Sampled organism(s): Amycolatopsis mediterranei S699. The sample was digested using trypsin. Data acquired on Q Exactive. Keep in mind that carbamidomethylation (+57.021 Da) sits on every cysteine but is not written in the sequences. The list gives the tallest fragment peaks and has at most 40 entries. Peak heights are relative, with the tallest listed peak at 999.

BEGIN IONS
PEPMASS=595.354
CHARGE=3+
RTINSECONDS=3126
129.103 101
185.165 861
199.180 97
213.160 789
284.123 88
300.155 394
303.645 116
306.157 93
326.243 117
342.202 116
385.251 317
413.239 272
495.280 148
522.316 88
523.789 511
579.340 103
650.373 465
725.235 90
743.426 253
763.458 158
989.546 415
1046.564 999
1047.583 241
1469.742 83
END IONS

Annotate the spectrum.
385.251 = y3 | 522.316 = y4 | 579.340 = y5 | 650.373 = y6 | 763.458 = y7 | 989.546 = y9 | 495.280 = y9++ | 1046.564 = y10 | 523.789 = y10++ | 213.160 = b2 | 326.243 = b3 | 185.165 = a2 | 284.123 = GPE internal | 300.155 = LDA internal | 342.202 = LLD internal | 413.239 = LLDA internal

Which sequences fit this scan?
1) LVLLDAIGPEIAGHPLR: almost certain

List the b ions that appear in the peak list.
b2 and b3.

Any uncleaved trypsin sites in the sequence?
No missed sites.

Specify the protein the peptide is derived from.
Hydrolase (RAM_26120, A0A9R0NZU9), residues 106 to 122.

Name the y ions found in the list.
y3, y4, y5, y6, y7, y9 and y10.